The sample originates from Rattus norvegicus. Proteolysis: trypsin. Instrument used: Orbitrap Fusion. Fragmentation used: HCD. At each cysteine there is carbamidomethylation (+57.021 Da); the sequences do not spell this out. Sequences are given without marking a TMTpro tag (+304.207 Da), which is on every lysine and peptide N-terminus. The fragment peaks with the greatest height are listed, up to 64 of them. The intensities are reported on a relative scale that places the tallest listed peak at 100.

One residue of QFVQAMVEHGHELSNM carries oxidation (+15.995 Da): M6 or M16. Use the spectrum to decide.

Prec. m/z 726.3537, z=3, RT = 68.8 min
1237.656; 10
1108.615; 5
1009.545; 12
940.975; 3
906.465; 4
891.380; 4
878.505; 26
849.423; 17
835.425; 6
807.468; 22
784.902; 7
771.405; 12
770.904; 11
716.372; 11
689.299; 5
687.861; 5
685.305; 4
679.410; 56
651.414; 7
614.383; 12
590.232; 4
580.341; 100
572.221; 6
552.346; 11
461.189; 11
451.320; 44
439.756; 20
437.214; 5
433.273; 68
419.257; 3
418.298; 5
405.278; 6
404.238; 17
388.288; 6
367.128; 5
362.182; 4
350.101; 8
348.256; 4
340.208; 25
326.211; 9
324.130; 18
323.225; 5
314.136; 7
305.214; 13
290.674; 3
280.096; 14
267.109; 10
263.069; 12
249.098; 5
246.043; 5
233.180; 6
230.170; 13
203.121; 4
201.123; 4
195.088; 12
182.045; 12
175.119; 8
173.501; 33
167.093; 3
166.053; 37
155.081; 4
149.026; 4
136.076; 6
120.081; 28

M16 is the site: QFVQAMVEHGHELSNM(+15.99). Take y1+ at 166.053, y2+ at 280.096 and b12++ at 849.423: this evidence fits M16 and not M6.

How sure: near certain
Identified fragments: 120.081 -> F immonium; 166.053 -> y1+; 167.093 -> HG-CO internal; 195.088 -> HG internal; 201.123 -> LS internal; 249.098 -> EH-H2O internal; 263.069 -> y2-NH3+; 267.109 -> EH internal; 280.096 -> y2+; 305.214 -> cleaved tag; 324.130 -> EHG internal; 350.101 -> y3-NH3+; 367.128 -> y3+; 405.278 -> a1+; 433.273 -> b1+; 437.214 -> GHEL internal; 461.189 -> EHGH internal; 552.346 -> a2+; 580.341 -> b2+; 651.414 -> a3+; 679.410 -> b3+; 687.861 -> b9++; 716.372 -> b10++; 784.902 -> b11++; 807.468 -> b4+; 849.423 -> b12++; 878.505 -> b5+; 940.975 -> b14-NH3++; 1009.545 -> b6+; 1108.615 -> b7+; 1237.656 -> b8+